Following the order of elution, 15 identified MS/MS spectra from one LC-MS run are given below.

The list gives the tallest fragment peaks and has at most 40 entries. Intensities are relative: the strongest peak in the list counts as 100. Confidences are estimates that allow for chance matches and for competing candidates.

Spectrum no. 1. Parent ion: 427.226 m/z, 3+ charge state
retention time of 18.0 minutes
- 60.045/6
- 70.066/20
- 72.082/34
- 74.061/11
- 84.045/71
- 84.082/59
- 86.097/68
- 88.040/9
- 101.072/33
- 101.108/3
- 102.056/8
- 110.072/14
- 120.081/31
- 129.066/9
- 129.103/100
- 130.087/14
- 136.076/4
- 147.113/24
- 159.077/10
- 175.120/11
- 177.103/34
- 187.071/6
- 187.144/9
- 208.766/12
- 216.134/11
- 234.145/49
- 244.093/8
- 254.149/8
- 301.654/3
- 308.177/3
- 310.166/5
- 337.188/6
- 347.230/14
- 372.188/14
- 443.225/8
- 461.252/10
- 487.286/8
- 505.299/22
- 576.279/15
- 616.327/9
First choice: GFKGADAQGTLSK
Certainty: 99%
Calculated monoisotopic mass: 1278.6568 Da
Source protein: Myelin basic protein (MBP, A0ABI7VTS4)
Location: 458-470
Taxon: Felis catus
Precursor neutral mass: 1278.656 Da
Residues whose order the peaks leave open: G1-A5, A7-Q8, G9-T10
Fragment assignments:
m/z 60.045: immonium S
m/z 74.061: y1++
m/z 84.045: immonium Q-NH3
m/z 84.082: immonium K-NH3
m/z 86.097: immonium L/I
m/z 88.040: immonium D
m/z 101.072: immonium Q
m/z 101.108: immonium K
m/z 120.081: immonium F
m/z 129.066: GA internal
m/z 129.103: y1-H2O
m/z 130.087: y1-NH3
m/z 147.113: y1
m/z 159.077: GT internal
m/z 177.103: a2
m/z 187.071: AD internal
m/z 216.134: y2-H2O
m/z 234.145: y2
m/z 244.093: GAD internal
m/z 308.177: y6-H2O++
m/z 347.230: y3
m/z 372.188: KGAD internal
m/z 461.252: b5
m/z 487.286: y5-H2O
m/z 505.299: y5
m/z 576.279: b6
m/z 616.327: y6-NH3

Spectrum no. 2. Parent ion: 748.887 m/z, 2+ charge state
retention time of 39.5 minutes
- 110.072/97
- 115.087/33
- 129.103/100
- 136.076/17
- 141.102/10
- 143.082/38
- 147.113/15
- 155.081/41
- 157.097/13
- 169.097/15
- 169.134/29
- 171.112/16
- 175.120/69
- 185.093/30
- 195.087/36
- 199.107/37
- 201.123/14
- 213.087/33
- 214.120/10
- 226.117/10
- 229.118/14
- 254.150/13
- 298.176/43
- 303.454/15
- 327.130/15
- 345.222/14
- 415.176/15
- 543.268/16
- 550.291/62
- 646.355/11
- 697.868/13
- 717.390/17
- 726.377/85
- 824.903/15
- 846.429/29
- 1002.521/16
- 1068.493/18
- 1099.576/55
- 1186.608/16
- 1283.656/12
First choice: AAAPSPGVEATLQER
Certainty: 99%
Calculated monoisotopic mass: 1495.7631 Da
Source protein: C2 domain-containing protein (CC2D1A, A0ABI8ASV8)
Location: 295-309
Taxon: Felis catus
Precursor neutral mass: 1495.759 Da
Residues whose order the peaks leave open: G7-V8, T11-E14
Fragment assignments:
m/z 115.087: a2
m/z 143.082: b2
m/z 175.120: y1
m/z 214.120: b3
m/z 254.150: PGV internal
m/z 550.291: y10++
m/z 646.355: y5
m/z 717.390: y6
m/z 846.429: y7
m/z 1002.521: y9
m/z 1099.576: y10
m/z 1186.608: y11
m/z 1283.656: y12

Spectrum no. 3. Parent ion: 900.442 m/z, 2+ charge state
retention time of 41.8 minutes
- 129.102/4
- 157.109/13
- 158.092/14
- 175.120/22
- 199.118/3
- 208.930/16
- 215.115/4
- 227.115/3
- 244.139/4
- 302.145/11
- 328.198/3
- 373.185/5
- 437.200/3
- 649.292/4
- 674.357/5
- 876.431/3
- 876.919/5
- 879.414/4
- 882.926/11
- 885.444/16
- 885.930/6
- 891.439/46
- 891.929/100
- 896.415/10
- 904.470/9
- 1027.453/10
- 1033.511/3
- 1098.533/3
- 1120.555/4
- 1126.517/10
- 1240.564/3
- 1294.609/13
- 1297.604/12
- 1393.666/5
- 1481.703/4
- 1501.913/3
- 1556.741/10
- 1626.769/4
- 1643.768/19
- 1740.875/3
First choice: RSYVSSSEMVGGGLASGR
Certainty: 99%
Calculated monoisotopic mass: 1798.8632 Da
Source protein: Glial fibrillary acidic protein (GFAP, A0ABI7WV05)
Location: 12-29
Taxon: Felis catus
Precursor neutral mass: 1798.869 Da
Residues whose order the peaks leave open: L14-A15, S16-G17
Fragment assignments:
m/z 157.109: y1-H2O
m/z 158.092: y1-NH3
m/z 175.120: y1
m/z 215.115: y2-NH3
m/z 227.115: b2-NH3
m/z 244.139: b2
m/z 302.145: y3-NH3
m/z 373.185: y4-NH3
m/z 437.200: SYVS internal
m/z 649.292: b13++
m/z 674.357: y8
m/z 891.439: precursor-H2O++
m/z 891.929: precursor-NH3++
m/z 896.415: b8
m/z 904.470: y10
m/z 1027.453: b9
m/z 1033.511: y11
m/z 1098.533: a10
m/z 1120.555: y12
m/z 1126.517: b10
m/z 1240.564: b12
m/z 1294.609: y14
m/z 1297.604: b13
m/z 1393.666: y15
m/z 1481.703: b15
m/z 1556.741: y16
m/z 1643.768: y17

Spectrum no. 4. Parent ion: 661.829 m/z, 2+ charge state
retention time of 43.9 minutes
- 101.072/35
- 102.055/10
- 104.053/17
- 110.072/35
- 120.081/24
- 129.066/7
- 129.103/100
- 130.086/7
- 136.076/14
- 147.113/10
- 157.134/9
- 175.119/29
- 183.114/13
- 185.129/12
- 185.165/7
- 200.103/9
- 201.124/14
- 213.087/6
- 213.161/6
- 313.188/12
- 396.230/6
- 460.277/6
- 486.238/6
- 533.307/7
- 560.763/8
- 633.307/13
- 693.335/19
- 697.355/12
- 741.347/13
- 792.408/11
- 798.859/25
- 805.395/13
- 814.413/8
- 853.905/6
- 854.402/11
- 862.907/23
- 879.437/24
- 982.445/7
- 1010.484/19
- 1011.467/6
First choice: LAQMSVC[Carbamidomethyl]SSLAR
Certainty: 99%
Calculated monoisotopic mass: 1321.6482 Da
Source protein: 3'(2'),5'-bisphosphate nucleotidase 1 (BPNT1, M3XEI7)
Location: 53-64
Taxon: Felis catus
Precursor neutral mass: 1321.643 Da
Residues whose order the peaks leave open: L1-A2, S8-A11
Fragment assignments:
m/z 101.072: immonium Q
m/z 104.053: immonium M
m/z 157.134: a2
m/z 175.119: y1
m/z 185.129: b2
m/z 313.188: b3
m/z 533.307: y5
m/z 560.763: y10-H2O++
m/z 693.335: y6
m/z 792.408: y7
m/z 879.437: y8
m/z 1010.484: y9

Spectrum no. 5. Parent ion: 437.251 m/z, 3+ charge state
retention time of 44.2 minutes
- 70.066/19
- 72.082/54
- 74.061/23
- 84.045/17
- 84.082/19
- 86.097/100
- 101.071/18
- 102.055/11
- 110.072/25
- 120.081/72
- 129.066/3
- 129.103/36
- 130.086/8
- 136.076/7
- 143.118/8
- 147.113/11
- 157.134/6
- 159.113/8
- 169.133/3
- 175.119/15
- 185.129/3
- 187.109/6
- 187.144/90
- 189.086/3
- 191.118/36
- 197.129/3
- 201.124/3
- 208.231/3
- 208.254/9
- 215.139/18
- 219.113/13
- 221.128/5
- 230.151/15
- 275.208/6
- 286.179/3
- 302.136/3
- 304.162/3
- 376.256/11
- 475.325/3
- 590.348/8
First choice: TLAFTSVDVTKK
Certainty: 99%
Calculated monoisotopic mass: 1308.7289 Da
Source protein: Thioesterase domain-containing protein (ACOT13, A0ABI7ZDU6)
Location: 112-123
Taxon: Felis catus
Precursor neutral mass: 1308.731 Da
Residues whose order the peaks leave open: T1-L2, F4-V7
Fragment assignments:
m/z 72.082: immonium V
m/z 74.061: y1++
m/z 84.082: immonium K-NH3
m/z 86.097: immonium L/I
m/z 120.081: immonium F
m/z 129.103: y1-H2O
m/z 130.086: y1-NH3
m/z 147.113: y1
m/z 157.134: LA-CO internal
m/z 159.113: SV-CO internal
m/z 185.129: LA internal
m/z 187.109: SV internal
m/z 187.144: a2
m/z 189.086: TS internal
m/z 191.118: AF-CO internal
m/z 197.129: b2-H2O
m/z 201.124: VT internal
m/z 215.139: b2
m/z 219.113: AF internal
m/z 230.151: TK internal
m/z 275.208: y2
m/z 286.179: b3
m/z 302.136: SVD internal
m/z 376.256: y3
m/z 475.325: y4
m/z 590.348: y5

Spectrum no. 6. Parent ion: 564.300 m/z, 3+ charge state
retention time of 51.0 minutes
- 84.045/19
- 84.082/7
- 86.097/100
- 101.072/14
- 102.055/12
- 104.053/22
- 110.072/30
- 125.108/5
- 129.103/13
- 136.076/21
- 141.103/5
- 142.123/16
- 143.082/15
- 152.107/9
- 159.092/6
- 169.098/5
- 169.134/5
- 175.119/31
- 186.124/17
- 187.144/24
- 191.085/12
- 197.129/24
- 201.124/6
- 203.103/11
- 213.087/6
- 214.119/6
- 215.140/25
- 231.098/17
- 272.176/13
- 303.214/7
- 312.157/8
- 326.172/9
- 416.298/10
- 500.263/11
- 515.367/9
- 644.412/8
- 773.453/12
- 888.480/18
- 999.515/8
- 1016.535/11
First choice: LTELSMQDEEVIKR
Certainty: 99%
Calculated monoisotopic mass: 1689.8607 Da
Source protein: Mitochondrial import inner membrane translocase subunit (TIMM10, A0ABI7ZAG0)
Location: 69-82
Taxon: Felis catus
Precursor neutral mass: 1689.878 Da
Residues whose order the peaks leave open: L1-T2, E3-M6
Fragment assignments:
m/z 84.045: immonium E-H2O
m/z 84.082: immonium K-NH3
m/z 86.097: immonium L/I
m/z 101.072: immonium Q
m/z 102.055: immonium E
m/z 104.053: immonium M
m/z 175.119: y1
m/z 187.144: a2
m/z 197.129: b2-H2O
m/z 201.124: LS internal
m/z 203.103: TE-CO internal
m/z 213.087: TE-H2O internal
m/z 215.140: b2
m/z 231.098: TE internal
m/z 303.214: y2
m/z 326.172: b3-H2O
m/z 416.298: y3
m/z 500.263: y8-NH3++
m/z 515.367: y4
m/z 644.412: y5
m/z 773.453: y6
m/z 888.480: y7
m/z 999.515: y8-NH3
m/z 1016.535: y8

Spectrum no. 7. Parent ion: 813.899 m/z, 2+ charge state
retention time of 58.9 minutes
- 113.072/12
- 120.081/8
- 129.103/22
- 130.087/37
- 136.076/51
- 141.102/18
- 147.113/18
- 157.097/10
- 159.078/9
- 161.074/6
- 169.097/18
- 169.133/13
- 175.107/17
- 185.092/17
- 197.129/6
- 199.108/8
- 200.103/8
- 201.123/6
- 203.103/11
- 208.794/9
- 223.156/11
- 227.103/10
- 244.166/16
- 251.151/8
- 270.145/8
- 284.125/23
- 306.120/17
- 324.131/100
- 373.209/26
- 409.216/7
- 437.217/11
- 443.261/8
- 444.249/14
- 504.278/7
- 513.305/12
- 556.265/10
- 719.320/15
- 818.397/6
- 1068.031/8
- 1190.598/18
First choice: DAHIPTVEEYVPEK
Certainty: 90%
Calculated monoisotopic mass: 1625.7937 Da
Source protein: Microtubule-associated protein (MAP2, A0ABI7YUH5)
Location: 556-569
Taxon: Felis catus
Precursor neutral mass: 1625.783 Da
Residues whose order the peaks leave open: D1-H3, P5-V11, P12-E13
Fragment assignments:
m/z 129.103: y1-H2O
m/z 130.087: y1-NH3
m/z 136.076: immonium Y
m/z 147.113: y1
m/z 159.078: a2
m/z 169.133: VP-CO internal
m/z 197.129: VP internal
m/z 199.108: PT internal
m/z 201.123: TV internal
m/z 223.156: HI-CO internal
m/z 227.103: PE internal
m/z 251.151: HI internal
m/z 306.120: b3-H2O
m/z 324.131: b3
m/z 373.209: y3
m/z 437.217: b4
m/z 556.265: PTVEE internal
m/z 1190.598: y10

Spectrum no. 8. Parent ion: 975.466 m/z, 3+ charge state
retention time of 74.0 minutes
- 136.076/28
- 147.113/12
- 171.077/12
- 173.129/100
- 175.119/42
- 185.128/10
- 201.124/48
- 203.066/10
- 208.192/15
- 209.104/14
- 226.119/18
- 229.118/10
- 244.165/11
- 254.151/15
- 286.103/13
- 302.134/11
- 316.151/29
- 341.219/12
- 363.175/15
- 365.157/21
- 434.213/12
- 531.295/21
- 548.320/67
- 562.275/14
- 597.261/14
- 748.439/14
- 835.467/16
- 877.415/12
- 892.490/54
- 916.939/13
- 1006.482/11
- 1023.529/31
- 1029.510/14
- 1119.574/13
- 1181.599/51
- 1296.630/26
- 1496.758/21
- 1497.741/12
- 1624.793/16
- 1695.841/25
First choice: SLDSTEAYPQHAQSLDGTMGSSIPLYR
Certainty: 99%
Calculated monoisotopic mass: 2923.3658 Da
Source protein: Sorbin and SH3 domain containing 2 (SORBS2, A0ABI7X4B2)
Location: 333-359
Taxon: Felis catus
Precursor neutral mass: 2923.376 Da
Residues whose order the peaks leave open: S1-L2, S4-Y8, P9-H11, Q13-L15, G17-T18, S22-I23, P24-Y26
Fragment assignments:
m/z 136.076: immonium Y
m/z 173.129: a2
m/z 175.119: y1
m/z 201.124: b2
m/z 203.066: DS internal
m/z 209.104: HA internal
m/z 226.119: PQ internal
m/z 229.118: LD internal
m/z 302.134: TEA internal
m/z 316.151: b3
m/z 434.213: PQHA internal
m/z 531.295: y4-NH3
m/z 548.320: y4
m/z 562.275: PQHAQ internal
m/z 748.439: y6
m/z 835.467: y7
m/z 892.490: y8
m/z 1023.529: y9
m/z 1029.510: y19++
m/z 1181.599: y11
m/z 1296.630: y12
m/z 1624.793: y15
m/z 1695.841: y16

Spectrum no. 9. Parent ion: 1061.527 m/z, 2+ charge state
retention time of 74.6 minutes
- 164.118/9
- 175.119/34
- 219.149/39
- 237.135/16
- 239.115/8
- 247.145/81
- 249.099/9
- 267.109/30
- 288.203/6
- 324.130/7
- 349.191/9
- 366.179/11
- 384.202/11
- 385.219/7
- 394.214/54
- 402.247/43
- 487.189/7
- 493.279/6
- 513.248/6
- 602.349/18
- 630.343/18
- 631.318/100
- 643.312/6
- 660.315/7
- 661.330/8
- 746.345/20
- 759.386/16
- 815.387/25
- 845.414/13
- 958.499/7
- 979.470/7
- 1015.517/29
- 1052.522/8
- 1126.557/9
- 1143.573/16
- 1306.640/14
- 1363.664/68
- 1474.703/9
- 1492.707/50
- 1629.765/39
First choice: VFFVHEGYQGLVDGGDNIR
Certainty: 99%
Calculated monoisotopic mass: 2121.0280 Da
Source protein: ATP-dependent 6-phosphofructokinase (PFKM, A0ABI8AH60)
Location: 125-143
Taxon: Felis catus
Precursor neutral mass: 2121.039 Da
Residues whose order the peaks leave open: V1-F2, G14-D16
Fragment assignments:
m/z 175.119: y1
m/z 219.149: a2
m/z 237.135: VH internal
m/z 239.115: HE-CO internal
m/z 247.145: b2
m/z 249.099: HE-H2O internal
m/z 267.109: HE internal
m/z 288.203: y2
m/z 324.130: HEG internal
m/z 366.179: VHE internal
m/z 384.202: FVH internal
m/z 385.219: y3-NH3
m/z 394.214: b3
m/z 402.247: y3
m/z 493.279: b4
m/z 513.248: FVHE internal
m/z 602.349: a5
m/z 630.343: b5
m/z 631.318: y6
m/z 746.345: y7
m/z 759.386: b6
m/z 815.387: y15++
m/z 845.414: y8
m/z 958.499: y9
m/z 979.470: b8
m/z 1015.517: y10
m/z 1052.522: precursor-H2O++
m/z 1126.557: y11-NH3
m/z 1143.573: y11
m/z 1306.640: y12
m/z 1363.664: y13
m/z 1474.703: b13-NH3
m/z 1492.707: y14
m/z 1629.765: y15

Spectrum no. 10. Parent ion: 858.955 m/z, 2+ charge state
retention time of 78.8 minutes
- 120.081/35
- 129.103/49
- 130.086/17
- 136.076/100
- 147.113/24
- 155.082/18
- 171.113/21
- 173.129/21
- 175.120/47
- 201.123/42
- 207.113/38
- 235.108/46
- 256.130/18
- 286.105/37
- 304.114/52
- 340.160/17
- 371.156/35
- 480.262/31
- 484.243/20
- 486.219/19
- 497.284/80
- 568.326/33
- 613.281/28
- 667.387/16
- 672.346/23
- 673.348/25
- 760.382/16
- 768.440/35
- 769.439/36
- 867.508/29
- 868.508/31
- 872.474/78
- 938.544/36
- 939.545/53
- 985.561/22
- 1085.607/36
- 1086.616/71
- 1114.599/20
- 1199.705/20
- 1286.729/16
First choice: TSDVTVELPSADLELK
Certainty: 90%
Calculated monoisotopic mass: 1715.8829 Da
Source protein: PDZ domain-containing protein (ALPK3, A0ABI7XKR1)
Taxon: Felis catus
Precursor neutral mass: 1715.895 Da
Residues whose order the peaks leave open: T1-D3, V4-V6, P9-L15
Fragment assignments:
m/z 129.103: y1-H2O
m/z 130.086: y1-NH3
m/z 147.113: y1
m/z 286.105: b3-H2O
m/z 304.114: b3
m/z 486.219: b5-H2O
m/z 872.474: y8
m/z 985.561: y9
m/z 1114.599: y10

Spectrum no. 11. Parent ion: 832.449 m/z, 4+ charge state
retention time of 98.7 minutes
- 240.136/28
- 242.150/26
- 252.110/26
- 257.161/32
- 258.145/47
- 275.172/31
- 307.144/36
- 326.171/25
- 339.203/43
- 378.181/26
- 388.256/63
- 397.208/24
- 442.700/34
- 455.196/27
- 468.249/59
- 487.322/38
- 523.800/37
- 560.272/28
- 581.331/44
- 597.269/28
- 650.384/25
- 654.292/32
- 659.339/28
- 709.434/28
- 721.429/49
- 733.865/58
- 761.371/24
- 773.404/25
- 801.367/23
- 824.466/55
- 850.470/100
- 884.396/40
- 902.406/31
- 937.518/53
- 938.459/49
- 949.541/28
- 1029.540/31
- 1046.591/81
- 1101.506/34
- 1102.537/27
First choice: DIKPQLELIEDEEKLKETEPVEAYVLQK
Certainty: 90%
Calculated monoisotopic mass: 3325.7545 Da
Source protein: Microtubule associated protein 1B (MAP1B, A0ABI7Y8G7)
Location: 853-880
Taxon: Felis catus
Precursor neutral mass: 3325.767 Da
Residues whose order the peaks leave open: D1-E7, L8-E19, Q27-K28
Fragment assignments:
m/z 242.150: QL internal
m/z 257.161: y2-H2O
m/z 258.145: y2-NH3
m/z 275.172: y2
m/z 326.171: EPV internal
m/z 339.203: b3-H2O
m/z 388.256: y3
m/z 397.208: PVEA internal
m/z 468.249: PQLE internal
m/z 487.322: y4
m/z 523.800: y9++
m/z 560.272: PVEAY internal
m/z 581.331: b10-H2O++
m/z 650.384: y5
m/z 659.339: PVEAYV internal
m/z 721.429: y6
m/z 824.466: b7
m/z 850.470: y7
m/z 949.541: y8
m/z 1046.591: y9

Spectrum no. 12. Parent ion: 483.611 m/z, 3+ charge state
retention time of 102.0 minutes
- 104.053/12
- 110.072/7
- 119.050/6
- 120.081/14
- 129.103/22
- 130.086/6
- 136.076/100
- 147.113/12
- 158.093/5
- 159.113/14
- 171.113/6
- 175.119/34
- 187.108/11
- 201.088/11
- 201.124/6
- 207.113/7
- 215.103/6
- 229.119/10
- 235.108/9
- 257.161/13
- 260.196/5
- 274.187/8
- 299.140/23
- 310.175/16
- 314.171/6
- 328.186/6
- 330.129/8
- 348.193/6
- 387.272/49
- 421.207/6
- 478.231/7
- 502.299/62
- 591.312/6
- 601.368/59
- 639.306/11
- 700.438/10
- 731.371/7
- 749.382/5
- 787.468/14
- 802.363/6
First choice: DKSFLASVVDIVR
Certainty: 98%
Calculated monoisotopic mass: 1447.8035 Da
Source protein: Pyridoxal kinase (PDXK, A0ABI7XNQ4)
Location: 87-99
Taxon: Felis catus
Precursor neutral mass: 1447.811 Da
Residues whose order the peaks leave open: D1-F4
Fragment assignments:
m/z 120.081: immonium F
m/z 158.093: y1-NH3
m/z 159.113: SV-CO internal
m/z 175.119: y1
m/z 187.108: SV internal
m/z 201.124: DI-CO internal
m/z 207.113: SF-CO internal
m/z 215.103: VD internal
m/z 229.119: DI internal
m/z 235.108: SF internal
m/z 257.161: y2-NH3
m/z 274.187: y2
m/z 314.171: VVD internal
m/z 328.186: VDI internal
m/z 348.193: SFL internal
m/z 387.272: y3
m/z 478.231: b4
m/z 502.299: y4
m/z 591.312: b5
m/z 601.368: y5
m/z 700.438: y6
m/z 731.371: b7-H2O
m/z 749.382: b7
m/z 787.468: y7

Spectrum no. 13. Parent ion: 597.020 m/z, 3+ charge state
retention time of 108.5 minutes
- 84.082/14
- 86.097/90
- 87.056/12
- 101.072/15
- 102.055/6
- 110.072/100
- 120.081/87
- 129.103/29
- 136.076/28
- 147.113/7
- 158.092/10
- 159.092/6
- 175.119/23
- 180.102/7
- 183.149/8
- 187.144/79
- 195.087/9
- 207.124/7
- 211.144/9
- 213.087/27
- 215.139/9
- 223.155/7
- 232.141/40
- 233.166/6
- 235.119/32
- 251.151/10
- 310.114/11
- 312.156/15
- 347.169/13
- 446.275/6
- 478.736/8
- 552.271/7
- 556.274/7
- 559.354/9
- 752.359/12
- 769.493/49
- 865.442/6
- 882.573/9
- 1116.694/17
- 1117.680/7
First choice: TIPDVFPHLPLIAVTR
Certainty: 90%
Calculated monoisotopic mass: 1788.0298 Da
Source protein: Lon protease homolog, mitochondrial (LONP1, A0ABI7ZML1)
Location: 117-132
Taxon: Felis catus
Precursor neutral mass: 1788.038 Da
Residues whose order the peaks leave open: T1-I2, P3-F6, P7-H8, P10-L11, A13-T15
Fragment assignments:
m/z 86.097: immonium L/I
m/z 110.072: immonium H
m/z 120.081: immonium F
m/z 158.092: y1-NH3
m/z 175.119: y1
m/z 183.149: IP-CO internal
m/z 187.144: a2
m/z 207.124: PH-CO internal
m/z 211.144: IP internal
m/z 213.087: PD internal
m/z 215.139: b2
m/z 223.155: HL-CO internal
m/z 235.119: PH internal
m/z 251.151: HL internal
m/z 312.156: PDV internal
m/z 446.275: y4
m/z 556.274: PDVFP internal
m/z 559.354: y5
m/z 769.493: y7
m/z 882.573: y8
m/z 1116.694: y10

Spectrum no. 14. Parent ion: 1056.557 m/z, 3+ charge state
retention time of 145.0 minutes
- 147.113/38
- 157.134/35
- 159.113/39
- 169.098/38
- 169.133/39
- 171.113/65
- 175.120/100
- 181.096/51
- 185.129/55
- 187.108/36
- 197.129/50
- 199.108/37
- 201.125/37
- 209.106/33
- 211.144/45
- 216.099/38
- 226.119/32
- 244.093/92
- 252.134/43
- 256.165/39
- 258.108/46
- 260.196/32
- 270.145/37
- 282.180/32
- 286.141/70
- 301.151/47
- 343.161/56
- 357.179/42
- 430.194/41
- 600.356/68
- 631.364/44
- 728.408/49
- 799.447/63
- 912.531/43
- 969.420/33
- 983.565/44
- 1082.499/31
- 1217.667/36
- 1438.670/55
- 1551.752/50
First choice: ALLPVPDQEGPEEFYVLSEAALAQPQSLR
Certainty: 90%
Calculated monoisotopic mass: 3166.6186 Da
Source protein: UBX domain-containing protein (UBXN6, A0ABI8AR73)
Location: 226-254
Taxon: Felis catus
Precursor neutral mass: 3166.649 Da
Residues whose order the peaks leave open: A1-L2, L3-A20, P25-L28
Fragment assignments:
m/z 157.134: a2
m/z 175.120: y1
m/z 185.129: b2
m/z 256.165: AAL internal
m/z 600.356: y5
m/z 728.408: y6
m/z 799.447: y7
m/z 912.531: y8
m/z 983.565: y9

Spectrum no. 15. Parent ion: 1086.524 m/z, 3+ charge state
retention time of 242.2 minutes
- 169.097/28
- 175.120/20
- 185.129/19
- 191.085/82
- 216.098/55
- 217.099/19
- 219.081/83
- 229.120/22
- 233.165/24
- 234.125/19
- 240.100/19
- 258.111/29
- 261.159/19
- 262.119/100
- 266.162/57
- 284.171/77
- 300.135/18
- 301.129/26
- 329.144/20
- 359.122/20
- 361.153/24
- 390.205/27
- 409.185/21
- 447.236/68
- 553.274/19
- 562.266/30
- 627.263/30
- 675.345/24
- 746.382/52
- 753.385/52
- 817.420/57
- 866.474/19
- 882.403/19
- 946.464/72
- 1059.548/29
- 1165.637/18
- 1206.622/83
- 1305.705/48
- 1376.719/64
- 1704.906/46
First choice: SMFNFLENDVEQVSQLAVFIEAALDYHK
Certainty: 99%
Calculated monoisotopic mass: 3256.5751 Da
Source protein: SH3 domain containing GRB2 like 3, endophilin A3 (SH3GL3, A0ABI7XXC1)
Location: 177-204
Taxon: Felis catus
Precursor neutral mass: 3256.550 Da
Residues whose order the peaks leave open: S1-M2, F3-F5, L6-V13, S14-L16, H27-K28
Fragment assignments:
m/z 185.129: LA internal
m/z 191.085: a2
m/z 216.098: SQ internal
m/z 219.081: b2
m/z 229.120: VE internal
m/z 233.165: FL-CO internal
m/z 234.125: FN-CO internal
m/z 240.100: EQ-H2O internal
m/z 258.111: EQ internal
m/z 261.159: FL internal
m/z 262.119: FN internal
m/z 266.162: y2-H2O
m/z 284.171: y2
m/z 301.129: YH internal
m/z 329.144: NDV internal
m/z 359.122: END internal
m/z 390.205: FLE internal
m/z 409.185: FNF internal
m/z 447.236: y3
m/z 562.266: y4
m/z 627.263: b5
m/z 675.345: y5
m/z 746.382: y6
m/z 817.420: y7
m/z 946.464: y8
m/z 1059.548: y9
m/z 1206.622: y10
m/z 1305.705: y11
m/z 1376.719: y12
m/z 1704.906: y15

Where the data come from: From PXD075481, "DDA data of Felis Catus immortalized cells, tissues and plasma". Organism: Felis catus. Resource study building a PeptideAtlas of the domestic cat proteome from immortalized feline cell lines, several tissues and serum using DDA proteomics. Tissues come from a single healthy cat, acquired as technical replicate runs; the aim is identification coverage, not comparison between groups. Conditions of this sample: material: brain tissue; health: healthy. Protease for the digest: trypsin. Acquisition: HCD on Q Exactive HF.